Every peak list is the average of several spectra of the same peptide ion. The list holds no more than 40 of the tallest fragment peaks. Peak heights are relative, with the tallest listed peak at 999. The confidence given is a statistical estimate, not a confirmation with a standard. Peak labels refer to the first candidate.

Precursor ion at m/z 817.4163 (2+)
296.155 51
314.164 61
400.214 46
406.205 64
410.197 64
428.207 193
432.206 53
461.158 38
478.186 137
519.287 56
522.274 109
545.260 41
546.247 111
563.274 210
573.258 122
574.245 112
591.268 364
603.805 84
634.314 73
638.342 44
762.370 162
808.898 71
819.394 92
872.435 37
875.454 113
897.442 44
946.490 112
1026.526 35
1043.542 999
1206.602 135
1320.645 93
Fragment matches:
m/z 296.155: b3-H2O
m/z 314.164: b3
m/z 400.214: a4
m/z 406.205: y3
m/z 410.197: b4-H2O
m/z 428.207: b4
m/z 519.287: y4
m/z 522.274: y9²⁺
m/z 563.274: a5
m/z 573.258: b5-H2O
m/z 574.245: b5-NH3
m/z 591.268: b5
m/z 603.805: y10²⁺
m/z 634.314: y5
m/z 638.342: int. PALQDL
m/z 762.370: y6
m/z 808.898: parent-NH3²⁺
m/z 872.435: b8
m/z 875.454: y7
m/z 946.490: y8
m/z 1043.542: y9
m/z 1206.602: y10
m/z 1320.645: y11
Sequences that fit:
1. EAINYPALQDLMQK: 0.99
Monoisotopic mass: 1632.8181 Da
Share of listed intensity explained: 86%
Order taken from the database: E1-I3, M12-K14

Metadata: The specimen is from Zea mays. The data were collected using CID fragmentation.